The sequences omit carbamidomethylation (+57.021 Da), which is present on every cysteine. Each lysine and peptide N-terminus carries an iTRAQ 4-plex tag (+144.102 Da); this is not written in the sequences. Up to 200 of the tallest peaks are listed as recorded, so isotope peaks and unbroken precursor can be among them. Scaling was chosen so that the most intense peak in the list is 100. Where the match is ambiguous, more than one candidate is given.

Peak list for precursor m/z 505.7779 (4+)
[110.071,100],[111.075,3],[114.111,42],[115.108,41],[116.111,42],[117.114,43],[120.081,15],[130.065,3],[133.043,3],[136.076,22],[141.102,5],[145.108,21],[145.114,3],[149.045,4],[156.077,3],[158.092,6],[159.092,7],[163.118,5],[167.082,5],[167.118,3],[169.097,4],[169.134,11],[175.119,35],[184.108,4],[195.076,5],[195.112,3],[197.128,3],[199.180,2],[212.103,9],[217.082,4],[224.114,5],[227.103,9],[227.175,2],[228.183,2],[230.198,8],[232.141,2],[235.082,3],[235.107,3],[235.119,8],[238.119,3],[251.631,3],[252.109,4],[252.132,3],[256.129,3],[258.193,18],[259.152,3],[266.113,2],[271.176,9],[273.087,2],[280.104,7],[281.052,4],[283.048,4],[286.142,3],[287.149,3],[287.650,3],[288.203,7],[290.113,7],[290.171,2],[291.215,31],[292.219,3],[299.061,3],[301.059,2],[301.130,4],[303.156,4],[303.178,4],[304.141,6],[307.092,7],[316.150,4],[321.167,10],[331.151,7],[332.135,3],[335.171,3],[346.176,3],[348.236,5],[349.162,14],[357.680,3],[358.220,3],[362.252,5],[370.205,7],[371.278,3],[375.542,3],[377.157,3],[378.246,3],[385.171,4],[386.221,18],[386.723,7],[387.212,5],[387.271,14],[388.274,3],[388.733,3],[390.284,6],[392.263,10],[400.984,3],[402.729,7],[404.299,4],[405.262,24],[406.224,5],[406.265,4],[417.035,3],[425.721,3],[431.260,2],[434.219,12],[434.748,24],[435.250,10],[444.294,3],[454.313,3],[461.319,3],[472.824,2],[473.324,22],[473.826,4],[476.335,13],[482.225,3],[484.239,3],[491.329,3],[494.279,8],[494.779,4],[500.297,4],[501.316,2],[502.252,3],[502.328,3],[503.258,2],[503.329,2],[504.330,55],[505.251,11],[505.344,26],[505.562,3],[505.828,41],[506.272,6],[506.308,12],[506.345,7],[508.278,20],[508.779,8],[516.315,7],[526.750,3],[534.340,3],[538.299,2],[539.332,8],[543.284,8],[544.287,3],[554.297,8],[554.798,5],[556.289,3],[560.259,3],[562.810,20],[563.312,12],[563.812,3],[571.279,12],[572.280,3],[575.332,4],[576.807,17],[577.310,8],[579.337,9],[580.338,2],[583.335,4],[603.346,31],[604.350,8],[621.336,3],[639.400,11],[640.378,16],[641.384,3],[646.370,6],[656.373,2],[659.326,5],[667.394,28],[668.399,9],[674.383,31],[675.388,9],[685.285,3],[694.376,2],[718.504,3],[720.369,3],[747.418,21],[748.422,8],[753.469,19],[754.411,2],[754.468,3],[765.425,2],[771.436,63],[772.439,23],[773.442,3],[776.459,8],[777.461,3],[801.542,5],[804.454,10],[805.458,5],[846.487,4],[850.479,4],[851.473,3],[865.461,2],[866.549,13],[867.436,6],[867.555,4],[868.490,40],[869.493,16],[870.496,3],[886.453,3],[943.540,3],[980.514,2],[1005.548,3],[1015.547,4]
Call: LFVYHPNHPPASEVLR
Match probability: 0.99
PTMs: only the fixed ones | Calculated monoisotopic mass: 2019.0812 Da | Error: +0.6 ppm | Bond coverage: 13 of 15 | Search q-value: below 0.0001 | Protein: Serum paraoxonase/arylesterase 2 (Pon2, Q62086) | Position in protein: 290-305 | Observed mass: 2019.082 Da
Peak labels: [(110.071, "immonium H"), (771.436, "y7"), (117.114, "tag reporter"), (114.111, "tag reporter"), (116.111, "tag reporter"), (115.108, "tag reporter"), (868.490, "y8"), (175.119, "y1"), (603.346, "y5"), (674.383, "y6"), (667.394, "b4"), (434.748, "y8++"), (405.262, "b2"), (772.439, "y7 M+1"), (136.076, "immonium Y"), (145.108, "tag ion"), (508.278, "b7++"), (386.221, "y7++"), (258.193, "b1"), (576.807, "b8++"), (869.493, "y8 M+1"), (120.081, "immonium F"), (349.162, "int. HPN"), (387.271, "y3"), (476.335, "a3"), (639.400, "a4"), (804.454, "b5"), (435.250, "y8++ M+1"), (668.399, "b4 M+1"), (271.176, "y2-NH3"), (675.388, "y6 M+1"), (212.103, "int. PN"), (508.779, "b7++ M+1"), (577.310, "b8++ M+1"), (235.119, "int. HP"), (604.350, "y5 M+1"), (230.198, "a1"), (776.459, "a5"), (288.203, "y2"), (402.729, "b5++"), (516.315, "y4"), (386.723, "y7++ M+1"), (158.092, "y1-NH3"), (224.114, "int. NH-CO"), (141.102, "int. PA-CO"), (805.458, "b5 M+1"), (406.224, "y11+++"), (169.097, "int. PA"), (406.265, "b2 M+1"), (184.108, "int. PN-CO"), (217.082, "int. SE"), (301.130, "int. YH"), (1015.547, "b7"), (252.109, "int. NH"), (385.171, "int. PASE"), (316.150, "int. SEV"), (850.479, "y8-H2O"), (238.119, "int. PAS-H2O"), (111.075, "immonium H M+1"), (195.112, "int. PP"), (773.442, "y7 M+2"), (870.496, "y8 M+2"), (256.129, "int. PAS"), (777.461, "a5 M+1"), (167.118, "int. PP-CO"), (482.225, "int. PPASE"), (484.239, "int. PASEV"), (1005.548, "y9"), (388.274, "y3 M+1"), (754.411, "y7-NH3"), (656.373, "y6-H2O")]

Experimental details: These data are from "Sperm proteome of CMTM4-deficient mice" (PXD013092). The biological material was derived from Mus musculus. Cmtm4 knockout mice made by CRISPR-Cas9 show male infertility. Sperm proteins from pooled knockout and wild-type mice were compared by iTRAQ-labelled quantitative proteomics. Recorded for this sample: material: sperm; itraq mix: Cmtm4 knockout and wild type. The protease here was trypsin. The instrument used was Q Exactive.